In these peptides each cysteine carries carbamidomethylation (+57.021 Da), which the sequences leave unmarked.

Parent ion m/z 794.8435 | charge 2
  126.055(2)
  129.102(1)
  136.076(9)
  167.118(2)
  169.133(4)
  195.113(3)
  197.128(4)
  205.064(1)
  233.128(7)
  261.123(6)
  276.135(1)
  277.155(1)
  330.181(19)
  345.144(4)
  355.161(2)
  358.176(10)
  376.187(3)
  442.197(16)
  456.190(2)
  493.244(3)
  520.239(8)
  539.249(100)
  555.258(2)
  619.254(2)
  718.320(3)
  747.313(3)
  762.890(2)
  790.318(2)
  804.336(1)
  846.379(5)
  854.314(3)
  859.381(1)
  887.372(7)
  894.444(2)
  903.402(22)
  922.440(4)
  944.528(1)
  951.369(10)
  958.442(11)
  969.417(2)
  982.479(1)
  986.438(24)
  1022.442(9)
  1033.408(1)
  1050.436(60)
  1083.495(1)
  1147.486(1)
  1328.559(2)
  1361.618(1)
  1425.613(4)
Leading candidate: VPPGGM[+15.9949]YQGM[+15.9949]PPYY (almost certain, 98%)
Theoretical neutral mass: 1587.6738 Da
Precursor mass error: -0.8 ppm
Measured neutral mass: 1587.672 Da
Peak labels:
539.249  y4
1050.436  b10
986.438  b10-CH4SO
903.402  b9
442.197  y3
358.176  int(PPY)
1022.442  a10
136.076  imm Y
233.128  int(PY-CO)
261.123  int(PY)
846.379  b8
1425.613  y13-CH4SO
169.133  a2
197.128  b2
345.144  y2
195.113  int(PP)
718.320  b7
619.254  int(PPGGM[+15.9949]Y)
555.258  b6
167.118  int(PP-CO)
1328.559  y12-CH4SO
456.190  int(PPGGM[+15.9949])
1033.408  b10-NH3
205.064  int(GM[+15.9949])
1083.495  b11-CH4SO
1147.486  b11

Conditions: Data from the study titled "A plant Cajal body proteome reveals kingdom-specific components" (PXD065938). Species: Nicotiana benthamiana. The sample: material: leaf nuclear fractions and isolated Cajal bodies; extract: fluorescence-activated sorted nuclei and particles, crosslink reversed; method: label-free, Orbitrap Exploris 480, top20 HCD; pooled peak list. The sample was digested using trypsin. Processing: isotope clusters collapsed and converted to charge 1; other peaks left as measured.